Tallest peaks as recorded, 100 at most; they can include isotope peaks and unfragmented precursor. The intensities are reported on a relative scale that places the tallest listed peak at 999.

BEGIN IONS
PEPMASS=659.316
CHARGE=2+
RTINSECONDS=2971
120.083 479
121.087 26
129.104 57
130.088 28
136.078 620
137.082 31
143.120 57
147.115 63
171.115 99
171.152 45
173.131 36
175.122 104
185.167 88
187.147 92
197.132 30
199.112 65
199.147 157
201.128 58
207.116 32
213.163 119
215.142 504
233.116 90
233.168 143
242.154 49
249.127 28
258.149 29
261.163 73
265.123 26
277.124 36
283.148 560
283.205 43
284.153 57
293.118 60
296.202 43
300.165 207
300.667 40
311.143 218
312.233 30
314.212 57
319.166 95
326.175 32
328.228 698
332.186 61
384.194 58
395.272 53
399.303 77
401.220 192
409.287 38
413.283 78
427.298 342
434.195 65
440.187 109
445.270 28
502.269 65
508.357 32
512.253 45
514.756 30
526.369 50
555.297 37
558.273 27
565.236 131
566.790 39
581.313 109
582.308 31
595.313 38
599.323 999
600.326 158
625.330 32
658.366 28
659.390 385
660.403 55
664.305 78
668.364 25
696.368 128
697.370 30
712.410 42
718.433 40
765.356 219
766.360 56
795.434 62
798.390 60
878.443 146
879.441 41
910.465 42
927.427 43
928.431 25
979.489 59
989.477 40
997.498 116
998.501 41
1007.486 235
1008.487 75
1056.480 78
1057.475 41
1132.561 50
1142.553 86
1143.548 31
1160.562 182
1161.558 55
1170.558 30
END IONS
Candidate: FYEITVMDGDK - 0.99
Modifications: none | Molecular formula: C59H88N12O20S | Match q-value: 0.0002 | Stretches of unproven order: none
Identified fragments: 136.078 [imm(Y)], 283.148 [a2], 120.083 [imm(F)], 1007.486 [y9], 765.356 [y7], 311.143 [b2], 878.443 [y8], 565.236 [y5], 440.187 [b3], 319.166 [y3], 664.305 [y6], 1056.480 [b9], 1008.487 [y9 isotope], 434.195 [y4], 147.115 [y1], 129.104 [y1-18], 314.212 [ITV internal], 284.153 [a2 isotope], 766.360 [y7 isotope], 296.202 [ITV-18 internal], 879.441 [y8 isotope], 1057.475 [b9 isotope], 989.477 [y9-18], 137.082 [imm(Y) isotope], 1170.558 [y10], 130.088 [y1-17], 121.087 [imm(F) isotope]

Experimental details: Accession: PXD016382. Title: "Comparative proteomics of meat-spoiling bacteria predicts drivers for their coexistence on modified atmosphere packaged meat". Recorded for this sample: material: bacterial cells; medium: meat simulation medium; time: exponential growth phase. The proteins had been digested by trypsin. Instrument used: Q Exactive HF-X. Fragmentation used: HCD.